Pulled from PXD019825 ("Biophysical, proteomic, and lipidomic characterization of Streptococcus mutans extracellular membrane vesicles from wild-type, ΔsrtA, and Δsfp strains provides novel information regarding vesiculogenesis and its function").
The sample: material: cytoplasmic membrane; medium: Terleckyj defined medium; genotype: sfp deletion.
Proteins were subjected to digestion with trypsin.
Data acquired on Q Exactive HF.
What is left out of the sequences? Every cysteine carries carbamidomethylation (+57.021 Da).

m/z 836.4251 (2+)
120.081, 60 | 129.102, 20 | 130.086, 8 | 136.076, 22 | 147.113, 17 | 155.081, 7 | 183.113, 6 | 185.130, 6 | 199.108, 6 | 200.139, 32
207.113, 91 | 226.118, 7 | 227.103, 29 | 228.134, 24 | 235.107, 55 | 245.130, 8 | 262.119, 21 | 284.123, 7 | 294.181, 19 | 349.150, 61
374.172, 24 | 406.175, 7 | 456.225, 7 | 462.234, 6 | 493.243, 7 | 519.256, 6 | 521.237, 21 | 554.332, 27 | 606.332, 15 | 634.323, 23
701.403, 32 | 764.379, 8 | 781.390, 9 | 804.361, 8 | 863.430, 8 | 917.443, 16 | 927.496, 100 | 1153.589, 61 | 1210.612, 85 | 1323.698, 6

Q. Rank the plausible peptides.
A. SFNLGPEPEFFLFK [99%]

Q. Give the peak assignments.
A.
  120.081 immonium F
  129.102 y_1-18
  130.086 y_1-17
  147.113 y_1
  155.081 int. GP
  199.108 int. PE-28
  200.139 int. NL-28
  207.113 a_2
  227.103 int. PE
  228.134 int. NL
  235.107 b_2
  262.119 int. FN
  284.123 int. GPE
  294.181 y_2
  349.150 b_3
  374.172 int. PEF
  462.234 b_4
  519.256 b_5
  521.237 int. PEFF
  554.332 y_4
  634.323 int. PEFFL
  701.403 y_5
  781.390 int. PEFFLF
  927.496 y_7
  1153.589 y_9
  1210.612 y_10
  1323.698 y_11

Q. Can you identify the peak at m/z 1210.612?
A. That's y_10 at m/z 1210.612, in other words the last 10 residues (GPEPEFFLFK), charge 1+.